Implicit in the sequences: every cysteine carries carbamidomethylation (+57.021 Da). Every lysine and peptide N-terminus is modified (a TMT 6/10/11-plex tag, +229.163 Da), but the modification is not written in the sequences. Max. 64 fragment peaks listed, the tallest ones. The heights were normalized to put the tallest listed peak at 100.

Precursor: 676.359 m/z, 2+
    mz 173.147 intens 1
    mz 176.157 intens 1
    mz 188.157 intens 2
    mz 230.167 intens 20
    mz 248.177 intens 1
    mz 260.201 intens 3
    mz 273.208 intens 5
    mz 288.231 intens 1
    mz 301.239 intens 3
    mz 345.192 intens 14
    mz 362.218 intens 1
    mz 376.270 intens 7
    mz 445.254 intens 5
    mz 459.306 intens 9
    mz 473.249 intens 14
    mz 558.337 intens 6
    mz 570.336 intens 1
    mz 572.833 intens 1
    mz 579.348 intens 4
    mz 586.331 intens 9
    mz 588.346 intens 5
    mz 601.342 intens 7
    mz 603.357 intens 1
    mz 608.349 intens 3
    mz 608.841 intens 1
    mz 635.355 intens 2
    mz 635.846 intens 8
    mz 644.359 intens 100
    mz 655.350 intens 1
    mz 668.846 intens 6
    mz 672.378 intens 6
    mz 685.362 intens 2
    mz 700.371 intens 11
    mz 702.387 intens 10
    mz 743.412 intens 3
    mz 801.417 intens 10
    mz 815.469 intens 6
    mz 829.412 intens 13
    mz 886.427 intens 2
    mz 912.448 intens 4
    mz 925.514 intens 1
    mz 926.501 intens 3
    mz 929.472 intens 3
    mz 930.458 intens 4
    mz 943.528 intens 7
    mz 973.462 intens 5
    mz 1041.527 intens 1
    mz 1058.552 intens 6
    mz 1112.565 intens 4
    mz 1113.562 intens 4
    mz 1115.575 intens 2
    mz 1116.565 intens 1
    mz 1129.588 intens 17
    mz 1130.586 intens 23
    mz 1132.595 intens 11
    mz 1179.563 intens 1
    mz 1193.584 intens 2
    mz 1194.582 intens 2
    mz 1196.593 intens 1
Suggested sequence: DQLNEM(+15.99)K
Assignment confidence: 99%
PTMs: oxidation on M6; Bonds covered: 6 of 6; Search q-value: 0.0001; Organism: Mus musculus; Residues whose order the peaks leave open: none
Labelled peaks:
  376.27 y1+
  345.19 b1+
  473.25 b2+
  586.33 b3+
  700.37 b4+
  829.41 b5+
  459.31 y2-CH4SO+
  588.35 y3-CH4SO+
  702.39 y4-CH4SO+
  815.47 y5-CH4SO+
  943.53 y6-CH4SO+
  912.45 b6-CH4SO+
  445.25 a2+
  558.34 a3+
  672.38 a4+
  801.42 a5+
  644.36 p-CH4SO++
  230.17 whole tag

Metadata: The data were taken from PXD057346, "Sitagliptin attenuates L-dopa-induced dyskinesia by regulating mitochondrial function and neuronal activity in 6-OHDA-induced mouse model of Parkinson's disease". Species of origin: Mus musculus. The sample: run type: fraction series; material: striatum; mixed conditions: vehicle + L-dopa and sitagliptin + L-dopa; fraction: fraction 01. Peptides were generated by digestion with trypsin. Tandem mass spectra were obtained on Orbitrap Exploris 240 by means of HCD fragmentation.